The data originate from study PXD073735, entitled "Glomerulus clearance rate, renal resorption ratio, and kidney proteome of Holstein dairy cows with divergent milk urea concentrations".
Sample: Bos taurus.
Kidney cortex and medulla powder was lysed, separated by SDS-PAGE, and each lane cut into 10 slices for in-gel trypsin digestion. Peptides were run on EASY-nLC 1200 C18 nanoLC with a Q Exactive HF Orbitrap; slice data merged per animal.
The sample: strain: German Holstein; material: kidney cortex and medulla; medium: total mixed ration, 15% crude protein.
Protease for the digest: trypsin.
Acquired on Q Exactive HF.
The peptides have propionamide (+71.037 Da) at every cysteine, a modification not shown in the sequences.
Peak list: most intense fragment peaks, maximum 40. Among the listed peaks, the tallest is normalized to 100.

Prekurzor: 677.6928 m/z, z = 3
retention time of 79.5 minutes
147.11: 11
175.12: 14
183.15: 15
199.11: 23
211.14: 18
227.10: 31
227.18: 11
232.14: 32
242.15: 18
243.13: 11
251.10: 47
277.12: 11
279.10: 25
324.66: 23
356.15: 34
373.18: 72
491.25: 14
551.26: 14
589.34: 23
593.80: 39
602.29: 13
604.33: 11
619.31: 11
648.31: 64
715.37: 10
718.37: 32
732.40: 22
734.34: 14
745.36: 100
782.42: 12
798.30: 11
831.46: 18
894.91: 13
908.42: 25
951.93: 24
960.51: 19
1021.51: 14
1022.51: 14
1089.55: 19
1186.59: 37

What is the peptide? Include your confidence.
LQFTELLPEEIESNLQK [0.99]

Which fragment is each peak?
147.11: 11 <y1>
175.12: 14 <?>
183.15: 15 <?>
199.11: 23 <?>
211.14: 18 <?>
227.10: 31 <?>
227.18: 11 <?>
232.14: 32 <?>
242.15: 18 <b2>
243.13: 11 <?>
251.10: 47 <?>
277.12: 11 <?>
279.10: 25 <?>
324.66: 23 <?>
356.15: 34 <PEE internal>
373.18: 72 <?>
491.25: 14 <FTEL internal>
551.26: 14 <?>
589.34: 23 <y5>
593.80: 39 <y10^2+>
602.29: 13 <?>
604.33: 11 <?>
619.31: 11 <b5>
648.31: 64 <?>
715.37: 10 <b6-NH3>
718.37: 32 <y6>
732.40: 22 <b6>
734.34: 14 <?>
745.36: 100 <?>
782.42: 12 <?>
798.30: 11 <?>
831.46: 18 <y7>
894.91: 13 <?>
908.42: 25 <?>
951.93: 24 <?>
960.51: 19 <y8>
1021.51: 14 <?>
1022.51: 14 <?>
1089.55: 19 <y9>
1186.59: 37 <y10>
Likely co-fragmented peptide: DYFEDQPLLYPPGFDGR, charge 3, m/z 676.98; its peaks: y1 175.12, y2 232.14, b2 279.10, y5 551.26, y6 648.31, y7 745.36, b6 798.30, y9 1021.51